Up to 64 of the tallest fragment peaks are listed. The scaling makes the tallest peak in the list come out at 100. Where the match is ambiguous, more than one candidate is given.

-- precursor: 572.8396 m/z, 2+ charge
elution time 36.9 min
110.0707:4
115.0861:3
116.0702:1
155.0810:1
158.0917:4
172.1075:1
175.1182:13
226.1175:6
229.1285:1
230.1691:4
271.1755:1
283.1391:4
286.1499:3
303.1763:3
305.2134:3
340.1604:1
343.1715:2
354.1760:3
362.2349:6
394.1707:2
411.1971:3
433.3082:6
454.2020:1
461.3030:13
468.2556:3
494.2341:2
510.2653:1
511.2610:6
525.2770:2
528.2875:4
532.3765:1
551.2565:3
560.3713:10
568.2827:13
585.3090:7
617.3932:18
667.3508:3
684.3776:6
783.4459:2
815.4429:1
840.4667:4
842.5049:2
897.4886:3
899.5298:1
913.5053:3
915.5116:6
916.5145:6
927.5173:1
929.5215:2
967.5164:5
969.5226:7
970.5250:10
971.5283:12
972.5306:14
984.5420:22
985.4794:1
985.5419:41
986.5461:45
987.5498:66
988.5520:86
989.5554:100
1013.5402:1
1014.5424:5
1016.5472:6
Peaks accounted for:
175.1182	y1
303.1763	y3
528.2875	y5
585.3090	y6
684.3776	y7
783.4459	y8
362.2349	b1
461.3030	b2
560.3713	b3
617.3932	b4
842.5049	b6
899.5298	b7
158.0917	y1-17
229.1285	y2-17
286.1499	y3-17
511.2610	y5-17
568.2827	y6-17
667.3508	y7-17
433.3082	a2
532.3765	a3
305.2134	intact tag
Candidate: [TMTpro]-GVVGPQGAR
Estimated confidence: very strong
Modifications: a TMTpro tag on the N-terminus
Calculated monoisotopic mass: 1143.6685 Da
Explained intensity: 20%
Precursor neutral mass: 1143.665 Da
Order not fixed by the main ion series: P5-Q6

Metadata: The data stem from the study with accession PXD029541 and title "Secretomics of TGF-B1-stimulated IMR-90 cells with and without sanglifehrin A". The sample was sourced from Homo sapiens. Recorded for this sample: strain: IMR-90; material: lung fibroblast culture supernatant (secretome); method: TMT multiplexed, Orbitrap Fusion Lumos; extract: tryptic peptides. The protease here was trypsin.